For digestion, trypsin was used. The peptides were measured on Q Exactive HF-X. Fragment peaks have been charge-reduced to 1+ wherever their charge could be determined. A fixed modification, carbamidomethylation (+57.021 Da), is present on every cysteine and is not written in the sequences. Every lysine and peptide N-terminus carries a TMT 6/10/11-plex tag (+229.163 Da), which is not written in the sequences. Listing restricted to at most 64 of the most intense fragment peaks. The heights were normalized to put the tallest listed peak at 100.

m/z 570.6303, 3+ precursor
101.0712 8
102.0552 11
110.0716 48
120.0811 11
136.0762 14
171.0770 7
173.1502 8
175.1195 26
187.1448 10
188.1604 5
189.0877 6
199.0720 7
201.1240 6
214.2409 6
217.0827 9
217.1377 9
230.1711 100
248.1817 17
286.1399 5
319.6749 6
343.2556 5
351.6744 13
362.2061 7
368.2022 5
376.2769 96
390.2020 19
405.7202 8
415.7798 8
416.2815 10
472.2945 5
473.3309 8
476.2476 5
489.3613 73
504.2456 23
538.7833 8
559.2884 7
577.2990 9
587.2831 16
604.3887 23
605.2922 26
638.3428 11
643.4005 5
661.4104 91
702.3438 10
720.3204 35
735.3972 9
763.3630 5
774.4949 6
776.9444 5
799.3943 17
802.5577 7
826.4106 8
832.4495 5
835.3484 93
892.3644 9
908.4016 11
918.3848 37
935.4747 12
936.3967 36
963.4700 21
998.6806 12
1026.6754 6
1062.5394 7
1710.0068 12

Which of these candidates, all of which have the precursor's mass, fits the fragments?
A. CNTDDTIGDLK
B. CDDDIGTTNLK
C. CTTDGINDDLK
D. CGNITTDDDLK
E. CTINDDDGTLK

Final answer: A, CNTDDTIGDLK. The b and y ions that match come to 11 for A, 3 for B, 4 for C, 5 for D and 3 for E.

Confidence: secure
Fragment ions:
ion	m/z
int(TD-CO)	189.0877
int(TD-H2O)	199.0720
int(TD)	217.0827
cleaved tag	230.1711
int(IGD)	286.1399
a1	362.2061
y1	376.2769
b1	390.2020
a2	476.2476
y2	489.3613
b2	504.2456
a3	577.2990
b3-H2O	587.2831
y3	604.3887
b3	605.2922
y4-H2O	643.4005
y4	661.4104
b4	720.3204
y5	774.4949
b5	835.3484
a6	908.4016
b6-H2O	918.3848
b6	936.3967